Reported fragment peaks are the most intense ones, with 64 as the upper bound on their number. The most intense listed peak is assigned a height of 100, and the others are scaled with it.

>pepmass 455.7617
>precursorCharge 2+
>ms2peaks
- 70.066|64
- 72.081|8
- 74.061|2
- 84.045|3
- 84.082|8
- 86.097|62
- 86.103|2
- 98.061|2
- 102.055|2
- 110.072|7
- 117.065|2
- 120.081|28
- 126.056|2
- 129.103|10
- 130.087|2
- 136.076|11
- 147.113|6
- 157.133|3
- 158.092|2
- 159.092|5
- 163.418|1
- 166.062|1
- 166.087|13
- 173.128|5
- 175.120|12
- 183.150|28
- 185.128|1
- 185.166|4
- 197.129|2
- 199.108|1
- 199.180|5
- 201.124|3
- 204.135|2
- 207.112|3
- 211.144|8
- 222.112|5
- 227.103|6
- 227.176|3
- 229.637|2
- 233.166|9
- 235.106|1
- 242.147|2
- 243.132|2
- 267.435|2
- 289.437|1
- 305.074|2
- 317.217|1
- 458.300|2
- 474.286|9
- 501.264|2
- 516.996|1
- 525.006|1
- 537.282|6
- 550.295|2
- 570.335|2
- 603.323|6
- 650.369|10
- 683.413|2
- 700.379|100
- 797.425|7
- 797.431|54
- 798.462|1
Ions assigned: 70.066 = imm. P, 84.045 = imm. E-H2O, 86.097 = imm. L/I, 102.055 = imm. E, 158.092 = y1-NH3, 159.092 = imm. W, 175.120 = y1, 183.150 = a2, 199.108 = internal PE-CO, 211.144 = b2, 227.103 = internal PE, 474.286 = y3, 603.323 = y4, 700.379 = y5, 797.431 = y6
Best hit: LPPEIWR [95%]
Modified residues: none
Chemical formula: C44H67N11O10
Monoisotopic mass: 909.5072 Da
Precursor error: +1.8 ppm
Matched intensity: 65%
Cleavages seen: 5 of 6
Protein match: Derlin (SMACR_03991, A0A8S8ZZM7)
Measured neutral mass: 909.509 Da

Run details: Sampled organism(s): Sordaria macrospora. Recorded for this sample: material: mycelium; medium: biomalt maize medium (BMM), liquid; time: 3 days growth; extract: anti-TagRFP-T pulldown, in-gel tryptic digest. Enzyme used for proteolysis: trypsin. The data come from Q Exactive HF. Fragments with a clear isotope pattern were recalculated as singly charged ions.